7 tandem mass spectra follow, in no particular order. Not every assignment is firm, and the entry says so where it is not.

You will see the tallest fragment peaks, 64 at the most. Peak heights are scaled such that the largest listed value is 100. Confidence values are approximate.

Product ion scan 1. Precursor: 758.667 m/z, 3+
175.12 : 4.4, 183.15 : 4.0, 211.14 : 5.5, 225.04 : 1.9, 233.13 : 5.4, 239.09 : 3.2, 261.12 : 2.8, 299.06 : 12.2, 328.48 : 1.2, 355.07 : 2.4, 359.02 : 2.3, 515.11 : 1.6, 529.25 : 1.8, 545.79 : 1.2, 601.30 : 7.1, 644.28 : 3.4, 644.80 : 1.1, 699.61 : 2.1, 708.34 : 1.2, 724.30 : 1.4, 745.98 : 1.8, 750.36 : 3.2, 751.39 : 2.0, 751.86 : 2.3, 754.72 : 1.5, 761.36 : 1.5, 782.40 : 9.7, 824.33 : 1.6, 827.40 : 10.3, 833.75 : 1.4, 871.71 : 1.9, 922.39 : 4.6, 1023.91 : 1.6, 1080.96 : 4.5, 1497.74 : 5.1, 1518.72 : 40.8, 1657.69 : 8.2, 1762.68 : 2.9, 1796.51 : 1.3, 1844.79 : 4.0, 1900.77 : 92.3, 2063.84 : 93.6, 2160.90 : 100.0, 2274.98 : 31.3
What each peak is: 2160.90 = y19; 2063.84 = y18; 1900.77 = y17; 827.40 = y8; 1657.69 = y14; 601.30 = y6; 211.14 = b2; 233.13 = internal PY-CO; 922.39 = y16^2+; 1080.96 = y19^2+; 175.12 = y1; 183.15 = a2; 644.28 = b11^2+; 261.12 = internal PY; 1023.91 = y18-NH3^2+; 724.30 = b12^2+
Proposed sequence: LPYGGQ(deam)C(cam)RPC(cam)PC(cam)PEGPGSQR
Assignment confidence: 0.85
Competing matches: other, probability 0.15
Mods: deamidation on Q6, carbamidomethylation on C7, carbamidomethylation on C10 and carbamidomethylation on C12 | Calculated mass: 2272.9776 Da | Bonds covered: 9 of 19 | From protein: Laminin subunit beta-2 (LAMB2, P55268) | Protein's organism: Homo sapiens | Measured neutral mass: 2272.979 Da

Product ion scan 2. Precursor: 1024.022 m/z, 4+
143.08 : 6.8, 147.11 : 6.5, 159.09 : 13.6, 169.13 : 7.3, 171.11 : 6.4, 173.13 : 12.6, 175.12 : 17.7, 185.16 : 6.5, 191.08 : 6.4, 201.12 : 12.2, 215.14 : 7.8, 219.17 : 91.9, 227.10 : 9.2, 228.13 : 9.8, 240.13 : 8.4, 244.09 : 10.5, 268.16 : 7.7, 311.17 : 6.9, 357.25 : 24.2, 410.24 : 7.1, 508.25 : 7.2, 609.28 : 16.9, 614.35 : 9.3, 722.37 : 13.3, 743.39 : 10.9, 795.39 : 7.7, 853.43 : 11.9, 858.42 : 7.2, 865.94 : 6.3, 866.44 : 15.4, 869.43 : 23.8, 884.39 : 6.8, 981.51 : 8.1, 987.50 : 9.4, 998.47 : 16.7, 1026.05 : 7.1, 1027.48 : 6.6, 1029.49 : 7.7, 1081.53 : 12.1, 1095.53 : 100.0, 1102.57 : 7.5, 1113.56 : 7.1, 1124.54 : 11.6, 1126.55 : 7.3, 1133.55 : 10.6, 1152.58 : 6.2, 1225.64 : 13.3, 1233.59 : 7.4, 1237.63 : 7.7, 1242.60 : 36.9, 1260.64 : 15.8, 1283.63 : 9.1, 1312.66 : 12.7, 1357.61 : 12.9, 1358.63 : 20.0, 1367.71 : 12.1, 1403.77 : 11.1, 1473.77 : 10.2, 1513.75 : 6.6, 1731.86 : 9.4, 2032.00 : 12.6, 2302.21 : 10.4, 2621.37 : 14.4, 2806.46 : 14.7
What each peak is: 357.25 = y3; 1260.64 = y23^2+; 2621.37 = y24; 1367.71 = y25^2+; 743.39 = y7; 1133.55 = y10; 2302.21 = y21; 1473.77 = y14; 1731.86 = b33-NH3^2+; 987.50 = b29^3+; 614.35 = y6; 858.42 = y8; 147.11 = y1; 191.08 = a2
Proposed sequence: SMQGGLVGNDETVALTAFVTIALH(cam)HGLAVFQDEGAEPLK
Assignment confidence: 0.15
Competing matches: SMQGGLVGNDETVALTAFVTIALHH(cam)GLAVFQDEGAEPLK, probability 0.15; other, probability 0.70
The site of the modification is ambiguous.
Measured neutral mass: 4092.059 Da

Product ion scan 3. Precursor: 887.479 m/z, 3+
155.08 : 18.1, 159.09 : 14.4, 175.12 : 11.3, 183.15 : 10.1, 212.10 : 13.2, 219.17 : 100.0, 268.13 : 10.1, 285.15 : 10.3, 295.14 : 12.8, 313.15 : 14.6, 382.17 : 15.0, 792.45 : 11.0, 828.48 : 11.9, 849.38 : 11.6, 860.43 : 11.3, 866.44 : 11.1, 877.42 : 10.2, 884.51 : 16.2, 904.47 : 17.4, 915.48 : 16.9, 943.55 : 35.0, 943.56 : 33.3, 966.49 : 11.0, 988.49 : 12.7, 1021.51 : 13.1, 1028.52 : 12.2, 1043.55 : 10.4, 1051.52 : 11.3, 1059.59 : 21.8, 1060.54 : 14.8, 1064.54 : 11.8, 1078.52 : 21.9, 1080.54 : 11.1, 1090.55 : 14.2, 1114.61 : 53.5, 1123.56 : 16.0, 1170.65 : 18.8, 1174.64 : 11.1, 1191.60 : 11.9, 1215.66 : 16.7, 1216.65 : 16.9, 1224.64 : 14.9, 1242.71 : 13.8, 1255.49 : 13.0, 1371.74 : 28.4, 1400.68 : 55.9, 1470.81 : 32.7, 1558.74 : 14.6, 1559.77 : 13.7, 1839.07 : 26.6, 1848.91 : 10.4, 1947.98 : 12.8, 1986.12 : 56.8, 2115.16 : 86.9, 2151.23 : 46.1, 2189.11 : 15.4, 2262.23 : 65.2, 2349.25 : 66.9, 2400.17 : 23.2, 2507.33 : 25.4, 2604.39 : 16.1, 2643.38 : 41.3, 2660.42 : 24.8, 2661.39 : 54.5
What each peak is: 943.56 = y9; 2660.42 = prec; 1078.52 = b11; 155.08 = b2; 1216.65 = y23-NH3^2+; 382.17 = b5-H2O; 313.15 = b4; 212.10 = b3; 295.14 = b4-H2O; 1191.60 = b12; 1064.54 = b21-NH3^2+; 1174.64 = y22^2+; 285.15 = a4
Proposed sequence: GPGTSFEFALAIVEALNGK(me)EVAAQVK
Assignment confidence: 0.25
Competing matches: GPGTSFEFALAIVEALNGKE(me)VAAQVK, probability 0.05; other, probability 0.70
The site of the modification is ambiguous.
Measured neutral mass: 2659.415 Da

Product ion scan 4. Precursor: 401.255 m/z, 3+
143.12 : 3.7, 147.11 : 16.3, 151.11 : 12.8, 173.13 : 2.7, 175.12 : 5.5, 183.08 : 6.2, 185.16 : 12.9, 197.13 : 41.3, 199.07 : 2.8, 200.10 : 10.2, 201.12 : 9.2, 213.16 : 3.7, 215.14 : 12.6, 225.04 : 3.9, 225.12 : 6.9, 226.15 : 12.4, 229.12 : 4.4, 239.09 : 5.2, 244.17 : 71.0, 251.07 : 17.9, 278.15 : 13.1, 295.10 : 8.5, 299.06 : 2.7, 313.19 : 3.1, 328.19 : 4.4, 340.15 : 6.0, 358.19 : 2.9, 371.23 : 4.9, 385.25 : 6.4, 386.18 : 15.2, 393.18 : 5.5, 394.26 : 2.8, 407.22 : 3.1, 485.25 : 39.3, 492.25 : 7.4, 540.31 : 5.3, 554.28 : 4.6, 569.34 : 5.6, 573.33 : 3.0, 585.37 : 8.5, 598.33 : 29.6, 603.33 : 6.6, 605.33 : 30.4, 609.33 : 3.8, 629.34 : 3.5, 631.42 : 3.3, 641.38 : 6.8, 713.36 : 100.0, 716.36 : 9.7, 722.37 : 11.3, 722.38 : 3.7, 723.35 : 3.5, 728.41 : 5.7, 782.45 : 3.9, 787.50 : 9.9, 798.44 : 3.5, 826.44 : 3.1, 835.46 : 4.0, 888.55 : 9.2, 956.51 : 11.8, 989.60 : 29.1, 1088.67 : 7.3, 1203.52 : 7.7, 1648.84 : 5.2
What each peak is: 989.60 = y9; 147.11 = y1; 185.16 = a2; 787.50 = y7; 888.55 = y8; 1088.67 = y10; 385.25 = y7-H2O^2+; 213.16 = b2; 631.42 = y5; 394.26 = y7^2+
Proposed sequence: LVTTGVLK(me)QTK
Assignment confidence: 0.35
Competing matches: other, probability 0.65
Measured neutral mass: 1200.743 Da

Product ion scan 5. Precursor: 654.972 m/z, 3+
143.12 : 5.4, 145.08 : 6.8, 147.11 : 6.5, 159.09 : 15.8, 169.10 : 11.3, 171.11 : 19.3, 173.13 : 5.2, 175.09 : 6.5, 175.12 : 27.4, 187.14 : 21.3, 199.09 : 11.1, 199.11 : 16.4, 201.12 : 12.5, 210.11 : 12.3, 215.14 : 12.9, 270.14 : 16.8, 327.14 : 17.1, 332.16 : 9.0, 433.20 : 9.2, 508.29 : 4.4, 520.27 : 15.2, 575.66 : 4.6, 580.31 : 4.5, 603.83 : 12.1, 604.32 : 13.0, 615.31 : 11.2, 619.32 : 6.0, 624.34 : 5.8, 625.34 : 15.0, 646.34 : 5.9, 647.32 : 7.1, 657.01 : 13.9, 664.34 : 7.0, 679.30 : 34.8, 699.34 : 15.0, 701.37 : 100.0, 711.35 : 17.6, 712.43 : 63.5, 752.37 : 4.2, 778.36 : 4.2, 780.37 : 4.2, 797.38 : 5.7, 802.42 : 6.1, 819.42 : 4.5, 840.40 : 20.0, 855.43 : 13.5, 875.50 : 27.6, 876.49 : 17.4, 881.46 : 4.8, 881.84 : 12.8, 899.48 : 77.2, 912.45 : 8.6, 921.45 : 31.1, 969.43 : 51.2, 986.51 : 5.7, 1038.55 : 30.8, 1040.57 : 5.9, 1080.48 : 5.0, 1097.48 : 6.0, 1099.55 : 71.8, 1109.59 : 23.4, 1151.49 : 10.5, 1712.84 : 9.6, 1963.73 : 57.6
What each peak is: 701.37 = y5; 899.48 = y7; 175.12 = y1; 187.14 = a2; 159.09 = imm W; 604.32 = y4; 215.14 = b2; 615.31 = y10^2+; 802.42 = y6; 986.51 = y8; 881.46 = y7-H2O
Proposed sequence: ITC(cam)TEEGWSPTPK(fo)C(cam)LR
Assignment confidence: 0.90
Mods: carbamidomethylation on C3, formylation on K13 and carbamidomethylation on C14 | Calculated mass: 1961.8975 Da | Bonds covered: 8 of 15 | Measured neutral mass: 1961.894 Da

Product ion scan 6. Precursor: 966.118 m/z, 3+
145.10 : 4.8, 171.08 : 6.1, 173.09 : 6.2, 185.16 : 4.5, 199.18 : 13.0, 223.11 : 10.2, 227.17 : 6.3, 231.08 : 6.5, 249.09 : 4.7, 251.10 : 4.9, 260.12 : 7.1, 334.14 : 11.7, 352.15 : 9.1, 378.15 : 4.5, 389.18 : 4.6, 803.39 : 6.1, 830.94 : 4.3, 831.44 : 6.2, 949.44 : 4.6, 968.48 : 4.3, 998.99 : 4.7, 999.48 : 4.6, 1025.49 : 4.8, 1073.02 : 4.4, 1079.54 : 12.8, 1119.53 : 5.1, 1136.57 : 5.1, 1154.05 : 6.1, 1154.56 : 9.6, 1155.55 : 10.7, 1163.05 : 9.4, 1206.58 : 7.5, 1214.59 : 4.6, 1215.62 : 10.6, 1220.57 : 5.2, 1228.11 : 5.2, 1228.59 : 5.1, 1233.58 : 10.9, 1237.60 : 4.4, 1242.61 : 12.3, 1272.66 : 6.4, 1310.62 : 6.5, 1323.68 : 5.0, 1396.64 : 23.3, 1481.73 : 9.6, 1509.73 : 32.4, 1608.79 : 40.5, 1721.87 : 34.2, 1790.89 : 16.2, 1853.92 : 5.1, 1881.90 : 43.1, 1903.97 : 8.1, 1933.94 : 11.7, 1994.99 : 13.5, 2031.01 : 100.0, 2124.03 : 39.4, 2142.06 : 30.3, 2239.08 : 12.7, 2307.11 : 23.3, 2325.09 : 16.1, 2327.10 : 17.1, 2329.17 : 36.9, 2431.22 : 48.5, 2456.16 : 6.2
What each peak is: 1881.90 = b17; 1608.79 = b15; 2124.03 = b19; 1721.87 = b16; 1509.73 = b14; 1396.64 = b13; 2307.11 = b21-H2O; 2325.09 = b21; 1994.99 = b18; 199.18 = a2; 1233.58 = b12; 1481.73 = a14; 1154.56 = b21-NH3^2+; 1163.05 = b21^2+; 260.12 = y3-H2O; 227.17 = b2; 1154.05 = b21-H2O^2+; 1119.53 = b20^2+; 1025.49 = b10
Proposed sequence: LLGQSAASC(cam)HHAYIVLC(cam)IENSFM(ox)TAS
Assignment confidence: 0.90
Mods: carbamidomethylation on C9, carbamidomethylation on C17 and oxidation on M23 | Calculated mass: 2895.3354 Da | Bonds covered: 12 of 25 | From protein: Collagen alpha-1(XVIII) chain (COL18A1, P39060) | Protein's organism: Homo sapiens | Measured neutral mass: 2895.332 Da | Specificity: one end was not made by the enzyme

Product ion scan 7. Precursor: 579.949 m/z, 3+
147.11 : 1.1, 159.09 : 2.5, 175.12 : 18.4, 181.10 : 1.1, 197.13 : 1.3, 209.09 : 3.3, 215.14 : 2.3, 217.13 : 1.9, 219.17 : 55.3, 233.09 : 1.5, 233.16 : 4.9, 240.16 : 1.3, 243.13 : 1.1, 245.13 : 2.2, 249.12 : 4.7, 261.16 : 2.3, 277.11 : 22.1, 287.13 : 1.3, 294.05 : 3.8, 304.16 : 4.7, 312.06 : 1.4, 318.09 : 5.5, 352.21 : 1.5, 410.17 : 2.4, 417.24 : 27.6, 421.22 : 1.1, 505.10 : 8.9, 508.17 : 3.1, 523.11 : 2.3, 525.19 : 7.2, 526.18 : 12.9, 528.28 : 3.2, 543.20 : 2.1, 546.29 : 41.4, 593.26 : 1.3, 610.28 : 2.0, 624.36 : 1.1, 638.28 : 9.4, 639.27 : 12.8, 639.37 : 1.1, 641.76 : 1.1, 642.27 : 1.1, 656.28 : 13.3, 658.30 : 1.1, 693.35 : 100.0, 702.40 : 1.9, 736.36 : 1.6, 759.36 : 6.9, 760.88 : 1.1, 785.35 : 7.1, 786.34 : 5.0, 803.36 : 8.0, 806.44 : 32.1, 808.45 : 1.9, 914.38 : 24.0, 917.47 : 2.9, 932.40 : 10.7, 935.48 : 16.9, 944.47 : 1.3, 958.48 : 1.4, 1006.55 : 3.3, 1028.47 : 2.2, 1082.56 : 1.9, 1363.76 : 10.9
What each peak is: 693.35 = y5; 546.29 = y4; 806.44 = y6; 417.24 = y3; 914.38 = b8-H2O; 175.12 = y1; 935.48 = y7; 656.28 = b6; 526.18 = b5-NH3; 639.27 = b6-NH3; 932.40 = b8; 638.28 = b6-H2O; 803.36 = b7; 525.19 = b5-H2O; 785.35 = b7-H2O; 318.09 = internal SN(deam)D; 786.34 = b7-NH3; 233.16 = internal LF-CO; 304.16 = y2; 209.09 = b2-NH3; 528.28 = y4-H2O; 917.47 = y7-H2O; 410.17 = b4-H2O; 261.16 = internal LF; 215.14 = internal EI-CO; 543.20 = b5; 287.13 = y2-NH3; 243.13 = internal EI
Proposed sequence: QPSN(deam)DLFEIFEIER
Assignment confidence: 0.95
Mods: deamidation on N4 | Calculated mass: 1736.8257 Da | Bonds covered: 9 of 13 | From protein: Nephronectin (NPNT, Q6UXI9) | Protein's organism: Homo sapiens | Measured neutral mass: 1736.825 Da

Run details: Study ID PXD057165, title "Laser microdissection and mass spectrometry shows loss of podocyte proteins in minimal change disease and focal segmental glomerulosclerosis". Species of origin: Homo sapiens. Digestion was done with trypsin. The instrument used was Q Exactive.